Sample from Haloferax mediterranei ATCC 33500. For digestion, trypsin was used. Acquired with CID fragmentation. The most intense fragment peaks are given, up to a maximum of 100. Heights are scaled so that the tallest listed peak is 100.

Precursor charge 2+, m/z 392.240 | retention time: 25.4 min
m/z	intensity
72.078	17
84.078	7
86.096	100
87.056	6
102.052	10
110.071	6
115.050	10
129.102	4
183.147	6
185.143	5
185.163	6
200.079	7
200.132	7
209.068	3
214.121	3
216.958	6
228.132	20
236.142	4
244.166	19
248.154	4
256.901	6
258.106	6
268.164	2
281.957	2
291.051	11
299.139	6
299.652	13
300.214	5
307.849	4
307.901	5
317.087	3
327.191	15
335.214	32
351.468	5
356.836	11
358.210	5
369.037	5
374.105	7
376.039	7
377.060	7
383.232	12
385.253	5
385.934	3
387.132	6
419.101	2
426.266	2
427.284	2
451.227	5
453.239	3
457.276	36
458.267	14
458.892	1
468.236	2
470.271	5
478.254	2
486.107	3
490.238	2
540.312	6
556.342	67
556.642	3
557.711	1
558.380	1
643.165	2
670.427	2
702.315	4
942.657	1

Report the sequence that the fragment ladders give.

Neutral precursor mass: 782.465 Da, from m/z 392.240 at charge 2+.

y series | from C-terminus | start H2O + H+ (19.018):
y2 244.166: +225.148 = perhaps K + P (order unknown)
y3 358.210: +114.044 = N
y4 457.276: +99.066 = V
y5 556.342: +99.066 = V
What is left from the last y ion to MH+: 227.13 = perhaps A + R, or L/I + N, or Q + V (order unknown)

b ions in order from the N-terminus, measured from a proton (1.007):
b? 115.050: +114.043 = perhaps N, or G + G
b? 228.132: +113.082 = L/I
b? 426.266: +198.134 = perhaps V + V
b? 540.312: +114.046 = N
The gap from the last b ion to the whole peptide (MH+, less water) is 225.15, which corresponds to perhaps K + P (order unknown)

Together the steps give [114.043 Da]LVVN[225.148 Da], with each open stretch written as its mass. Read L as L or I.

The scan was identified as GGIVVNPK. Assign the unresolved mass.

Gap 114.043 -> GG (114.043)
Gap 225.148 -> PK (225.148)
The peptide's calculated mass is 782.465 Da.

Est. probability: 98%
Interpreted peaks: 72.08 is immonium V, 86.10 is immonium L/I, 87.06 is a_2+, 115.05 is b_2+, 129.10 is y_1-H2O+, 228.13 is b_3+, 244.17 is y_2+, 335.21 is y_6++, 358.21 is y_3+, 383.23 is prec-H2O++, 426.27 is b_5+, 457.28 is y_4+, 540.31 is b_6+, 556.34 is y_5+